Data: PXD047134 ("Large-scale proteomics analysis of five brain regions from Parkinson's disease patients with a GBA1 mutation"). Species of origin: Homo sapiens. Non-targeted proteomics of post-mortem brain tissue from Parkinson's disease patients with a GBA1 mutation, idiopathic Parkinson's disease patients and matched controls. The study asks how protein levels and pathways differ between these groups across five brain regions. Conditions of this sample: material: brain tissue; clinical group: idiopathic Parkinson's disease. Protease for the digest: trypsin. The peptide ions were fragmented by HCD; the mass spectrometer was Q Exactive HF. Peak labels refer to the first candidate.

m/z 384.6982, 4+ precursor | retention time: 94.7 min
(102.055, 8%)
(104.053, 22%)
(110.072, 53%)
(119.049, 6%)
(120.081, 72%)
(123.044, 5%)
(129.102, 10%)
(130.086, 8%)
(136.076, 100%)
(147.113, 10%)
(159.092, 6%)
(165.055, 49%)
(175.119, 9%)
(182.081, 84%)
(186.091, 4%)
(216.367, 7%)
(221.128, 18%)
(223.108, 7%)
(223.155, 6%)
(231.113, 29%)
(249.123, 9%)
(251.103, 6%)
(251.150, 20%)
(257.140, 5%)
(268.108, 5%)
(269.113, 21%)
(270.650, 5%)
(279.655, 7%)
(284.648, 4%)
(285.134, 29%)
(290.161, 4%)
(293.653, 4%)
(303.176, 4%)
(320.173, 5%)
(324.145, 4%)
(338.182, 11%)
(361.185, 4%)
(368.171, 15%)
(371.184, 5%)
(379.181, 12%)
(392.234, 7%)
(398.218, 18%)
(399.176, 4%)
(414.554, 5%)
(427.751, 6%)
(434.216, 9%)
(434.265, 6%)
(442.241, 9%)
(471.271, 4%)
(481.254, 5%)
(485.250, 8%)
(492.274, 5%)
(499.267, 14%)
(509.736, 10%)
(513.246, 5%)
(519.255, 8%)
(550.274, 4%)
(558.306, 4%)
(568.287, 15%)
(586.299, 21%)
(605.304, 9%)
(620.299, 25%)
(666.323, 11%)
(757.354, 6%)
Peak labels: 147.113 (y1); 392.234 (y6^2+); 427.751 (y7^2+); 492.274 (y8^2+); 129.102 (y1-H2O); 130.086 (y1-NH3); 102.055 (a1); 249.123 (a2); 110.072 (immonium H); 120.081 (immonium F)
Best match: EFEFEAHRPFVK 90%
Chemical formula: C73H102N18O19
Calculated mass: 1534.7569 Da
Precursor error: +4.4 ppm
Explained intensity: 21%
Cleavages seen: 4 of 11
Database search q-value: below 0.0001
Protein: Sodium channel regulatory subunit beta-3 (SCN3B, Q9NY72)
Precursor neutral mass: 1534.764 Da